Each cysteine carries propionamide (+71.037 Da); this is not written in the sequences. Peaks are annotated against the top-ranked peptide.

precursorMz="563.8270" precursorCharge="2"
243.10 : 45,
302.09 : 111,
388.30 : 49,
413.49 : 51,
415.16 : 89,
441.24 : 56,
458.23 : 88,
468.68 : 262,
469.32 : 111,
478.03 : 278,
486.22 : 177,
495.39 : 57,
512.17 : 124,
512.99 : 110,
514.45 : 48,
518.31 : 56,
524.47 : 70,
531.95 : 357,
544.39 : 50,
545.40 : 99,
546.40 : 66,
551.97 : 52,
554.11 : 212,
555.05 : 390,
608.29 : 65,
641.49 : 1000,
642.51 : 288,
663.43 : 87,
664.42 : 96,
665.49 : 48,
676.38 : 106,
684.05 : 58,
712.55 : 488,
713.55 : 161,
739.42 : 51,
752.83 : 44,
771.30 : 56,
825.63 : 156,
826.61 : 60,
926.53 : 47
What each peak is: {"b(3)": 302.09, "y(3)": 388.30, "y(8)^2": 413.49, "b(4)": 415.16, "a(5)": 458.23, "y(9)^2": 478.03, "b(5)": 486.22, "y(5)": 544.39, "prec-H2O^2": 555.05, "y(6)": 641.49, "y(6)+i": 642.51, "y(7)": 712.55, "y(7)+i": 713.55, "b(8)": 739.42, "y(8)": 825.63, "y(8)+i": 826.61}
Leading candidate: GDELAPGVLKK
Estimated confidence: very high
Elemental formula: C50H87N13O16
Calculated mass: 1125.6394 Da
Mass error: +0.1 ppm
Intensity explained: 60%
Backbone bonds with an ion: 6 of 10
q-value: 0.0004
Residues whose order the peaks leave open: G1-D2, G7-V8, L9-K11

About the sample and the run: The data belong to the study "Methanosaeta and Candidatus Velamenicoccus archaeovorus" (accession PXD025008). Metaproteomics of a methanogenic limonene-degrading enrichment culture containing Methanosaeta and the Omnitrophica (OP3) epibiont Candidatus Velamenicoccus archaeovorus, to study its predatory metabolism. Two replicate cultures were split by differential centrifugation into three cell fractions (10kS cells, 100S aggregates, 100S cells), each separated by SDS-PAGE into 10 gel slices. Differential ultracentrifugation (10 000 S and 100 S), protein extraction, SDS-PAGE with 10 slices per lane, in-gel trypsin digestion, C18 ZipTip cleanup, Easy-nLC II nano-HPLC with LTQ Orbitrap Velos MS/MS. Experimental condition: run type: fraction series; organism: Methanosaeta and Candidatus Velamenicoccus archaeovorus (enrichment culture); material: cells; medium: methanogenic medium with limonene as carbon source; extract: 10 000 S pellet (10kS cells); fraction: gel slice 04. Protein digestion was performed with trypsin. Fragmentation by CID; spectra measured on LTQ Orbitrap Velos. MS2 resolution: low (0.5 m/z tolerance).